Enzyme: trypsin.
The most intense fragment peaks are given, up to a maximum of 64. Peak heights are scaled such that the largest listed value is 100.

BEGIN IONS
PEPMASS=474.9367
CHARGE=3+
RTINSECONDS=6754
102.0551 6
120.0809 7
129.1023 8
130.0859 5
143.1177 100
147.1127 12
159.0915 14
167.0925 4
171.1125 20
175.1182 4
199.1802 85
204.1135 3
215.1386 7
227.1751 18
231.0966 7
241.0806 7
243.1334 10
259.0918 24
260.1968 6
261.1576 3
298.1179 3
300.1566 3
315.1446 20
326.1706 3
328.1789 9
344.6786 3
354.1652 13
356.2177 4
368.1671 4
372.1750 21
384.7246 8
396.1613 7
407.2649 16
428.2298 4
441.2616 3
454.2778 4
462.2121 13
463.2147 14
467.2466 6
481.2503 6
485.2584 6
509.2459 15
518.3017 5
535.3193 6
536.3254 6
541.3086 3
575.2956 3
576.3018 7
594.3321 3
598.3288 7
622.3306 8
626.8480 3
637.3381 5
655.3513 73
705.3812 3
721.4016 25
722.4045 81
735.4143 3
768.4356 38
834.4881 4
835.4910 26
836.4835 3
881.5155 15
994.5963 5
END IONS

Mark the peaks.
y1 +K 147.1127, y2 +L 260.1968, y3 +H(cam) 454.2778, y4 +S 541.3086, y5 +G 598.3288, y6 +G 655.3513, y6²⁺ 328.1789, y7²⁺ +I 384.7246, y8 +L 881.5155, y8²⁺ 441.2616, y9 +L 994.5963, y11²⁺ +EE 626.8480, b2 +GL 171.1125, b3 +E 300.1566, y1-H2O 129.1023, y1-NH3 130.0859, y6-H2O 637.3381, a2 143.1177, internal-LEE-H2O 354.1652, internal-ELL 356.2177, internal-LEE 372.1750, internal-GGSH(cam) 396.1613, internal-LEEL 485.2584, immonium E 102.0551

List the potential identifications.
GLEELLIGGSH(cam)LK [high]